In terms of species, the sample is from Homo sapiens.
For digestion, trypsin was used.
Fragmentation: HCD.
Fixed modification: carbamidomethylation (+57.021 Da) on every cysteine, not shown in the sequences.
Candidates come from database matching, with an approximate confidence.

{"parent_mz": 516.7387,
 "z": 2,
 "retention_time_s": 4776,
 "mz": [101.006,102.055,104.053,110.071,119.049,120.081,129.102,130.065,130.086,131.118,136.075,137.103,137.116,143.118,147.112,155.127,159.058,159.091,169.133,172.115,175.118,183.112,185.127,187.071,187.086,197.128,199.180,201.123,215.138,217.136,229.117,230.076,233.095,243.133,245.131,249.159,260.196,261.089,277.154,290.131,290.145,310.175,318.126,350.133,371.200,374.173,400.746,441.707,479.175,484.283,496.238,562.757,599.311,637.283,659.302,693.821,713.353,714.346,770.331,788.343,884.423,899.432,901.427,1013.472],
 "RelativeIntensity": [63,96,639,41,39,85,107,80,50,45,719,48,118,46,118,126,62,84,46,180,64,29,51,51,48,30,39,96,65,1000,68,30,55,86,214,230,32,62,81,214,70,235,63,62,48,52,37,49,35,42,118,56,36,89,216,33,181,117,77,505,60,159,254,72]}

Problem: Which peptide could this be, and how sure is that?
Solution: MLEYGEYK [secure]

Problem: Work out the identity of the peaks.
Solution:
147.112  y1
310.175  y2
496.238  y4
659.302  y5
788.343  y6
901.427  y7
245.131  b2
374.173  b3
129.102  y1-H2O
130.086  y1-NH3
770.331  y6-H2O
217.136  a2
187.071  int(GE)
215.138  int(LE-CO)
243.133  int(LE)
350.133  int(EYG)
479.175  int(EYGE)
102.055  E immonium
104.053  M immonium
136.075  Y immonium

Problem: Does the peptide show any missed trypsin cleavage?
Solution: None were missed.